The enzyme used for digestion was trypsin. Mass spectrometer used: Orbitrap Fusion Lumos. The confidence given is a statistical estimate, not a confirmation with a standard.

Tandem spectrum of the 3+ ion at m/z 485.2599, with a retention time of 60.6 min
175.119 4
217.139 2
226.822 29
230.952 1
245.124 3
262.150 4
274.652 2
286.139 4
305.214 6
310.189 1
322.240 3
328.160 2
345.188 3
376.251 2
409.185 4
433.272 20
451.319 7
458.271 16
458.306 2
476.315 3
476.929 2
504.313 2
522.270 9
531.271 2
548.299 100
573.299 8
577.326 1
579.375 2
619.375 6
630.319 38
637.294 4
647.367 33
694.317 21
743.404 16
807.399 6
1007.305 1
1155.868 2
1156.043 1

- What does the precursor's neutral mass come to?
  Taking the proton mass 1.00728 off the m/z and then multiplying by 3 gives 1452.758 Da.

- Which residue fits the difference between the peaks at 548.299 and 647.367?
  Difference 99.068, in line with valine (V) (residue mass 99.068).

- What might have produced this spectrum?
  (+304.21)-QDVLGDLM(+15.99)SR, probability 99%

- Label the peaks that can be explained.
  175.12 y1; 245.12 y2-NH3; 262.15 y2; 286.14 internal-LGD; 305.21 cleaved tag; 345.19 y3-CH4SO; 409.19 y3; 433.27 b1; 458.27 y4-CH4SO; 522.27 y4; 531.27 b2-NH3; 548.30 b2; 573.30 y5-CH4SO; 619.38 a3; 630.32 y6-CH4SO; 637.29 y5; 647.37 b3; 694.32 y6; 743.40 y7-CH4SO; 807.40 y7